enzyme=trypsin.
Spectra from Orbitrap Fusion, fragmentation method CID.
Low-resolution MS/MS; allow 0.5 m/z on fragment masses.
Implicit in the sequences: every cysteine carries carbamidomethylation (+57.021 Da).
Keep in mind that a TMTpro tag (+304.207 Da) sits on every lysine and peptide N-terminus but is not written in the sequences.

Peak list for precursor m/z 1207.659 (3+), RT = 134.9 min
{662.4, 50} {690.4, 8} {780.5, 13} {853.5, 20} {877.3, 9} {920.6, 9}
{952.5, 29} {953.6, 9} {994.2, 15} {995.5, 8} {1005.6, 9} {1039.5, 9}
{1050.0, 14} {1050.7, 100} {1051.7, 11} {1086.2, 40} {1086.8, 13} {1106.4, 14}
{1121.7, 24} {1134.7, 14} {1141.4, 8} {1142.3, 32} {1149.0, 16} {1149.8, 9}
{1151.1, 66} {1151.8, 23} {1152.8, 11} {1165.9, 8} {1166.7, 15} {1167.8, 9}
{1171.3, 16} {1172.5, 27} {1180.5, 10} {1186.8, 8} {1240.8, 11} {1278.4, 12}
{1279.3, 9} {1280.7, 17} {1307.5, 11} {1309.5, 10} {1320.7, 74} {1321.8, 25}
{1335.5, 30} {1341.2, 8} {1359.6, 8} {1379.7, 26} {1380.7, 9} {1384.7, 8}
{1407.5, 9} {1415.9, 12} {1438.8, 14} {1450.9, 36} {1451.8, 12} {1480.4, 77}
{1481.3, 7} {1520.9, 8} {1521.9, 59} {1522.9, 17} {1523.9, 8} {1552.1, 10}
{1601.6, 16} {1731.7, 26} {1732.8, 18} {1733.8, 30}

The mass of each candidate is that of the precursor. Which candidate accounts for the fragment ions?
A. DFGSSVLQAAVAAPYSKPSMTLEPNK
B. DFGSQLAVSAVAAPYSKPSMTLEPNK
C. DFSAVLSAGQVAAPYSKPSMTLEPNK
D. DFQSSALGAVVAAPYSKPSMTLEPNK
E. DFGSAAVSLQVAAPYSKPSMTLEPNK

Answer: E, DFGSAAVSLQVAAPYSKPSMTLEPNK.

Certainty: 0.99
What each peak is:
y3	662.4
y6	1005.6
y9	1320.7
y10++	877.3
y11++	920.6
y13++	1050.7
y14++	1086.2
y15++	1121.7
y16++	1171.3
y19++	1335.5
y20++	1384.7
y25++	1601.6
b6	853.5
b7	952.5
b8	1039.5
b10	1280.7
b11	1379.7
b11++	690.4
b12	1450.9
b13	1521.9
b17++	1151.1
b22++	1415.9
b23++	1480.4
b9-H2O	1134.7
b17-H2O++	1142.3
b7 isotope	953.6
y9 isotope	1321.8
b11 isotope	1380.7
b12 isotope	1451.8
b13 isotope	1522.9